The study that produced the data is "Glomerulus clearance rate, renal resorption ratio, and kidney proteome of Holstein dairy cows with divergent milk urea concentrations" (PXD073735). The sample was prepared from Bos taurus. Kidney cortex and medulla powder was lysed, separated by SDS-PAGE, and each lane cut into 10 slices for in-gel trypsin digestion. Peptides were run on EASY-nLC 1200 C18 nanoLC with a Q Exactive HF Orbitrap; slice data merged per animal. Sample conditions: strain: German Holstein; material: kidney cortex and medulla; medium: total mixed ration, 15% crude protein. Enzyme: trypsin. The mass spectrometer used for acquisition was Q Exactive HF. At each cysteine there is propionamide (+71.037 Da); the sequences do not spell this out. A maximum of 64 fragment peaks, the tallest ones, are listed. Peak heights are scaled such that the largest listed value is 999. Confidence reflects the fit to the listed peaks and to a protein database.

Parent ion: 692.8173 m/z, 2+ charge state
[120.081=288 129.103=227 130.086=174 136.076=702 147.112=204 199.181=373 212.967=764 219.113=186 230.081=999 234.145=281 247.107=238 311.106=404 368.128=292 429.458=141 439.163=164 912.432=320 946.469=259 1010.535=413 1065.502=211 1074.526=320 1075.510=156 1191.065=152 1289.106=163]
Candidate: YM(+15.99)GAAAM(+15.99)YFISK
P(correct): 90%
Mods: oxidation on M2 and oxidation on M7; Chemical formula: C63H93N13O18S2; Theoretical neutral mass: 1383.6203 Da; Precursor error: -0.2 ppm; Bond coverage: 5 of 11; Organism: Bos taurus; Precursor neutral mass: 1383.620 Da; Residues whose order the peaks leave open: Y1-M2, A5-I10
Annotated peaks: immonium F at 120.08, y1-H2O at 129.10, y1-NH3 at 130.09, immonium Y at 136.08, y1 at 147.11, y2 at 234.15, b2-CH4SO at 247.11, b2 at 311.11, b3 at 368.13, b4 at 439.16, y8 at 946.47, y10-CH4SO at 1010.54, y10 at 1074.53